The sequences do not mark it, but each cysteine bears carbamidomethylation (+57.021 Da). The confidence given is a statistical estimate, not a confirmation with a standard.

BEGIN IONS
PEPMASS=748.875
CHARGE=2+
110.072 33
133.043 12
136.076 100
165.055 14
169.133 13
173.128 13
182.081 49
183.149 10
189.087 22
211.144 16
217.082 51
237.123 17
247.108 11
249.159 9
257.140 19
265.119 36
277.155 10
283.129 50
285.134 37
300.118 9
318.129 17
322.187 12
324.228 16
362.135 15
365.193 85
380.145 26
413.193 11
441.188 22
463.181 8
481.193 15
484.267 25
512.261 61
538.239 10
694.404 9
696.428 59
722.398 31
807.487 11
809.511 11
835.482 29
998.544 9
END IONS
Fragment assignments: 110.072 = immonium H; 136.076 = immonium Y; 182.081 = y1; 183.149 = internal-PI-CO; 189.087 = internal-TD-CO; 211.144 = internal-PI; 217.082 = internal-TD; 249.159 = internal-IY-CO; 257.140 = internal-HF-CO; 265.119 = y2-H2O; 277.155 = internal-IY; 283.129 = y2; 285.134 = internal-HF; 300.118 = internal-TDT-H2O; 318.129 = internal-TDT; 324.228 = internal-PII; 365.193 = b3; 380.145 = y3-H2O; 413.193 = internal-QHF; 481.193 = y4-H2O; 484.267 = a4; 512.261 = b4; 694.404 = a6; 722.398 = b6; 807.487 = a7; 835.482 = b7; 998.544 = b8
Best match: VQHFPIIYTDTY, probability 0.99
Theoretical neutral mass: 1495.7347 Da | Intensity explained: 79% | Cleavages seen: 7 of 11 | Residues whose order the peaks leave open: V1-H3, P5-I6, T9-D10

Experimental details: Species listed for the study: Spodoptera frugiperda and Trichoplusia ni. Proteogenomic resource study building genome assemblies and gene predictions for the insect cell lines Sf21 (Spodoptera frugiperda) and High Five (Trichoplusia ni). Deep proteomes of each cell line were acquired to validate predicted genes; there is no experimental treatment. Sample conditions: strain: Sf21; material: cells; extract: tryptic peptides, high pH reversed-phase prefractionated; method: MaxQuant Andromeda peak list, HCD FTMS. Proteins were digested with trypsin. Multiply charged fragments may be listed at their singly charged m/z, since the data were charge-deconvoluted.